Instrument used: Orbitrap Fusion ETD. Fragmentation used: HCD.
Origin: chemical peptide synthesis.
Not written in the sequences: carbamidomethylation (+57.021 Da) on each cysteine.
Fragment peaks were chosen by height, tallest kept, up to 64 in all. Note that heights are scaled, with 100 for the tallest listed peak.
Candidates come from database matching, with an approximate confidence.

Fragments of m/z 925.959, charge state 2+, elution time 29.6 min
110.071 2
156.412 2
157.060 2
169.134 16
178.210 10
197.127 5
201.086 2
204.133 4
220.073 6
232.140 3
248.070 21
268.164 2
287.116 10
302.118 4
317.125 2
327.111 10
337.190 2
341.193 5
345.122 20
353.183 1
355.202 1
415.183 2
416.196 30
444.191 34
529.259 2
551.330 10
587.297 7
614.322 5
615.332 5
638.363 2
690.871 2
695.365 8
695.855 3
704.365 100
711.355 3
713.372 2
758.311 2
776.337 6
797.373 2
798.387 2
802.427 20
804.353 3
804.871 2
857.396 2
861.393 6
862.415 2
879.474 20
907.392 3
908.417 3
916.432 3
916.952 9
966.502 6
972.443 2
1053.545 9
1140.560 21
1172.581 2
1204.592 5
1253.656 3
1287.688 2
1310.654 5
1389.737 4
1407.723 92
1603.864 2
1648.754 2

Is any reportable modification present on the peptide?
No, none.

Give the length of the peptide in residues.
Residue count: 19.

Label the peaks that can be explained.
204.133 -> y_2 | 341.193 -> y_3 | 551.330 -> y_5 | 638.363 -> y_6 | 879.474 -> y_9 | 966.502 -> y_10 | 1053.545 -> y_11 | 1140.560 -> y_12 | 1253.656 -> y_13 | 1310.654 -> y_14 | 1407.723 -> y_15 | 704.365 -> y_15++ | 1603.864 -> y_17 | 802.427 -> y_17++ | 248.070 -> b_2 | 345.122 -> b_3 | 444.191 -> b_4 | 711.355 -> b_7 | 798.387 -> b_8 | 972.443 -> b_10 | 695.855 -> y_15-NH3++ | 327.111 -> b_3-H2O | 220.073 -> a_2 | 317.125 -> a_3 | 416.196 -> a_4 | 916.952 -> parent-H2O++ | 169.134 -> int(PV-CO) | 197.127 -> int(PV) | 268.164 -> int(PGL) | 355.202 -> int(PGLS) | 529.259 -> int(PGLSSS) | 110.071 -> Imm-H

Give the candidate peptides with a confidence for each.
CSPVPGLSSSPSGSPLHGK, secure, 99%